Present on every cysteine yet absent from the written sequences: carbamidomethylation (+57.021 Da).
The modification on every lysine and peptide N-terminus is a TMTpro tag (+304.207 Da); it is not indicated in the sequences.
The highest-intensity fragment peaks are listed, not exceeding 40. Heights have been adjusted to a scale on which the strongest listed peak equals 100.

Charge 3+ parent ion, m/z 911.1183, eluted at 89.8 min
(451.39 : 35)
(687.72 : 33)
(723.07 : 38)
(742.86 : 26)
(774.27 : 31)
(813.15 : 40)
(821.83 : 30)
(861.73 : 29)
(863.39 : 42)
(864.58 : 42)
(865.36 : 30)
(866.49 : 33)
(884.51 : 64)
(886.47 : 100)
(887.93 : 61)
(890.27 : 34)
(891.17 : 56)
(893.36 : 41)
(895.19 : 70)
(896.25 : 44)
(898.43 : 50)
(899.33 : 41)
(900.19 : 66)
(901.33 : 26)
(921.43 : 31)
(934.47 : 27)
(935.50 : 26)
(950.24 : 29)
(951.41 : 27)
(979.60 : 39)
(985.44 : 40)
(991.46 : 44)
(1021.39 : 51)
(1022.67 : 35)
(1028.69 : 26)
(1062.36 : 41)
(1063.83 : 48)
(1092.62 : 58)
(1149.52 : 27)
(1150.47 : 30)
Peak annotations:
687.72 y13++
742.86 b11-H3PO4++ or y14-H2O++
821.83 b13-H3PO4++
861.73 b13-H2O++
863.39 y8+
890.27 b5+
921.43 y17++
950.24 b16-H3PO4++
991.46 y9+
1028.69 y19++
1062.36 y10+
1149.52 y11+
Potential peptides:
  FGS[Phospho]LTLPEESHSAQGASVVFQR (80%)
  FGSLT[Phospho]LPEESHSAQGASVVFQR (10%)
Positional isomers that this scan does not fully resolve.
Measured neutral mass: 2730.333 Da

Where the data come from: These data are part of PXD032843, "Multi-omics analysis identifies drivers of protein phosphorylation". Species of origin: Mus musculus. Recorded for this sample: strain: Collaborative Cross strains (mixed in multiplex); material: kidney; treatment: fasted 6 hours; extract: Fe-NTA phosphopeptide enrichment; multiplexed samples: male and female mice of 58 Collaborative Cross strains plus pooled reference. The peptides result from digestion with trypsin. Acquired with CID fragmentation. Fragment tolerance: 0.5 m/z.